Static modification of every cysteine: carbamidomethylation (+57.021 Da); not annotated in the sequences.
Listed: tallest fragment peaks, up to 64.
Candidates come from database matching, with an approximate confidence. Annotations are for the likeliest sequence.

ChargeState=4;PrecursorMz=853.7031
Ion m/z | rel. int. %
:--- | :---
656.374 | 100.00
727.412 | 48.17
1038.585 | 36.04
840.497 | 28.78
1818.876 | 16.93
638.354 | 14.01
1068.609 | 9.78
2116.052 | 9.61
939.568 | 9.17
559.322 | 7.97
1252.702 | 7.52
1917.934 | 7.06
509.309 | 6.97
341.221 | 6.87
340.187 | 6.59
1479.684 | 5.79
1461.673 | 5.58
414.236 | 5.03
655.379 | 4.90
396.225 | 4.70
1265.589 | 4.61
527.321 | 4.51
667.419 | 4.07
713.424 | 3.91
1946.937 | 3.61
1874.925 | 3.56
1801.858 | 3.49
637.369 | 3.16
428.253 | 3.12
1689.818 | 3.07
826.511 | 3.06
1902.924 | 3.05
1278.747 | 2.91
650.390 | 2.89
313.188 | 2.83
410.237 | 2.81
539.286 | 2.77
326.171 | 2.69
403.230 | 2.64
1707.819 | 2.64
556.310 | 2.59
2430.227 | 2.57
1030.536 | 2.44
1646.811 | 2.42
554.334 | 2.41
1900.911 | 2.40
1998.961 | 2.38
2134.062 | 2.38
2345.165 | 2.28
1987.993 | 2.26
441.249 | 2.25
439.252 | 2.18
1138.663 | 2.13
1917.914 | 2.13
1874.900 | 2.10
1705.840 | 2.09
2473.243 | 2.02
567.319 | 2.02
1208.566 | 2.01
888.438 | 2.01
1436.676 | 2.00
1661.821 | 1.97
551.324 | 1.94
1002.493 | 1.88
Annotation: none
Proposed peptide: not identified

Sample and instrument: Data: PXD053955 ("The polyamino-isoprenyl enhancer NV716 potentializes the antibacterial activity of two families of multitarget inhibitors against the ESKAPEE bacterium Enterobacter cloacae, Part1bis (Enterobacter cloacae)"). Organism of origin: Enterobacter cloacae. Recorded for this sample: strain: ATCC 23355; material: cell lysate; extract: streptavidin enrichment of click-labelled proteins. Peptides were generated by digestion with trypsin. Recorded on Q Exactive Plus. Processing: isotope clusters collapsed and converted to charge 1; other peaks left as measured.